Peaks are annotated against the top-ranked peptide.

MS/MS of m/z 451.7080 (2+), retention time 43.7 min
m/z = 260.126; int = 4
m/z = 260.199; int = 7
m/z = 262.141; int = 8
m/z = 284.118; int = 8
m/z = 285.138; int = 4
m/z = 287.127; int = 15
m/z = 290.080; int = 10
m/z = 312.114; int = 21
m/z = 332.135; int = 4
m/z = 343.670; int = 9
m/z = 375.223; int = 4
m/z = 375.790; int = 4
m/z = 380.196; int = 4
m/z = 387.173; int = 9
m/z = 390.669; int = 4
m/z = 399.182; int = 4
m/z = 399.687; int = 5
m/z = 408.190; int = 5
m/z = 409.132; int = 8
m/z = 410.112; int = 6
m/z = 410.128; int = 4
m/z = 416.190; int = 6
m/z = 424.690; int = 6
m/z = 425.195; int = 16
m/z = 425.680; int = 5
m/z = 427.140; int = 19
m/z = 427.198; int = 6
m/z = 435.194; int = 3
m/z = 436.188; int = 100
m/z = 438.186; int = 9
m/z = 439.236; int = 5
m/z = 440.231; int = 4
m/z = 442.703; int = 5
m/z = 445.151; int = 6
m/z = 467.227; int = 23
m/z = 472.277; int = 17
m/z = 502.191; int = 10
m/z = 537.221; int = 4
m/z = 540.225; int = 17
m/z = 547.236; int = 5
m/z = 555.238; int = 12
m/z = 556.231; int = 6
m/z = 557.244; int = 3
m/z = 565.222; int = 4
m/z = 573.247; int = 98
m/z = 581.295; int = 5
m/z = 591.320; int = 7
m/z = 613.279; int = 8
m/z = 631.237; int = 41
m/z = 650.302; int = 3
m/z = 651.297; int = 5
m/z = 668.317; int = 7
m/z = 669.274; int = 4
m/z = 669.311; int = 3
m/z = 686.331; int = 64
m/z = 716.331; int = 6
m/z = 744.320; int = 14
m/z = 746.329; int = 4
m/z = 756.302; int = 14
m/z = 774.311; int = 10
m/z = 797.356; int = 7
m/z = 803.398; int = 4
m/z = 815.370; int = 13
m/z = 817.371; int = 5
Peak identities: y2 262.14; y3 436.19; y4 573.25; y4++ 287.13; y5 686.33; y5++ 343.67; y6 815.37; y6++ 408.19; b4 467.23; b6 756.30; y4-H2O 555.24; y5-H2O 668.32; y5-NH3 669.31; y6-H2O++ 399.18; precursor-H2O++ 442.70; HC[Propionamide]-CO internal 284.12; C[Propionamide]D internal 290.08; HC[Propionamide] internal 312.11; ELH internal 380.20; LHC[Propionamide] internal 425.20; HC[Propionamide]D internal 427.14; LHC[Propionamide]D internal 540.23
Top candidate: SELHC[Propionamide]DK
Chance of being right: 99%
PTMs: propionamide on C5 | Chemical formula: C36H59N11O14S | Mass error: +5.6 ppm | Share of listed intensity explained: 63% | Bond coverage: 6 of 6 | Observed mass: 901.401 Da | Peptide ends: one end was not made by the enzyme | Residues whose order the peaks leave open: none

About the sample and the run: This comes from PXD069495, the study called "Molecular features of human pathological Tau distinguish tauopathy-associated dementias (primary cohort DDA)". The biological source of the sample is Homo sapiens. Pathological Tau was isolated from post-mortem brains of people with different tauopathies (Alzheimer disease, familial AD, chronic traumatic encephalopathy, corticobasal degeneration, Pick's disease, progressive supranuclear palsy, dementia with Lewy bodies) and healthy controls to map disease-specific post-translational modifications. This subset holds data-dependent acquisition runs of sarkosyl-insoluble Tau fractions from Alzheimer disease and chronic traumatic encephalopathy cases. Experimental condition: material: cerebral cortex; clinical group: chronic traumatic encephalopathy; extract: sarkosyl-insoluble fraction. Protease used: trypsin. The peptides were measured on timsTOF Pro.